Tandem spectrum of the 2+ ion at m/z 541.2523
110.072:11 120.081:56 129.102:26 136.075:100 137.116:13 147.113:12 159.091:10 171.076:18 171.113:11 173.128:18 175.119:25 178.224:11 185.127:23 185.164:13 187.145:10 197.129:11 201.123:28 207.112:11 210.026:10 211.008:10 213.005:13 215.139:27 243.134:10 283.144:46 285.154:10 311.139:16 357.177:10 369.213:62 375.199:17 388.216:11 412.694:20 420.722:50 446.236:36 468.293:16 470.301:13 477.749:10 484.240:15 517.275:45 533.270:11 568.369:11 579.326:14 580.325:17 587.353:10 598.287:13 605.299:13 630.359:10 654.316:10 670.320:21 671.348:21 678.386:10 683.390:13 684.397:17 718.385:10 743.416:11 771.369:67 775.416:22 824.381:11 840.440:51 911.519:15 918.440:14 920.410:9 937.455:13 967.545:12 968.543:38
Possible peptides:
1) YFTWDPSR[+10.0083] (firm)
Elemental formula: C45[13C]6H66N8[15N]4O14
Monoisotopic mass: 1080.4904 Da
Precursor mass error: -0.3 ppm
Cleavages seen: 6 of 7
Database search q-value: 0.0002
Species: Homo sapiens
Neutral mass: 1080.490 Da
Peak annotations:
mz,ion
120.081,immonium F
136.075,immonium Y
159.091,immonium W
185.127,y1+
283.144,a2+
311.139,b2+
369.213,y3+
484.240,y4+
670.320,y5+
771.369,y6+
918.440,y7+

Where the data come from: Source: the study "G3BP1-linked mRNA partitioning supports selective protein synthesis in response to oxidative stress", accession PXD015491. Species sampled: Homo sapiens. The proteins were cleaved with trypsin. Spectra were acquired by HCD fragmentation; the instrument was Orbitrap Fusion Lumos.